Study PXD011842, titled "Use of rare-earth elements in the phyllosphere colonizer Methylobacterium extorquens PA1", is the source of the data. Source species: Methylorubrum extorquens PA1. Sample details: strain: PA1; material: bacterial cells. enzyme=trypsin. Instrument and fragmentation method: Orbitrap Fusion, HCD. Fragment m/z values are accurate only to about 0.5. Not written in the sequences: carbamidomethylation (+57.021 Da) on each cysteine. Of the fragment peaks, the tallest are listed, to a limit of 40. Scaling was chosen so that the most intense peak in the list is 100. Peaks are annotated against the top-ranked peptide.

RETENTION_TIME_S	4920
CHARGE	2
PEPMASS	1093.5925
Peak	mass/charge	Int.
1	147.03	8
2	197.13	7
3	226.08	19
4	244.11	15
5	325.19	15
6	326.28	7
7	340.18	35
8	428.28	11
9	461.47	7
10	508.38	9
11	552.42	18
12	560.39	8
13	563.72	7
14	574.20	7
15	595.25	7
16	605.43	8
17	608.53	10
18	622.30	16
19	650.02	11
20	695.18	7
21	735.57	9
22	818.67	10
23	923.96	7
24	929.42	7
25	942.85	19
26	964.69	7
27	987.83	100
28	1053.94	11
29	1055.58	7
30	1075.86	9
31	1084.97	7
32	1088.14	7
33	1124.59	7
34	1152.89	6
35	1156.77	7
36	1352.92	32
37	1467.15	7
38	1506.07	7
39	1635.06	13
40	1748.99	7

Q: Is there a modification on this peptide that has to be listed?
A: No.

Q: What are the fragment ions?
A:
| m/z | ion |
|---|---|
| 147.03 | y1 |
| 244.11 | y2 |
| 942.85 | y9 |
| 1055.58 | y10 |
| 1156.77 | y11 |
| 1352.92 | y13 |
| 1467.15 | y14 |
| 1635.06 | y16 |
| 1748.99 | y17 |
| 987.83 | y19^2 |
| 552.42 | b5 |
| 1084.97 | parent-H2O^2 |

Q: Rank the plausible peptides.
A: LVPQNPANPVTLAQAIEGEPK (prob. 99%)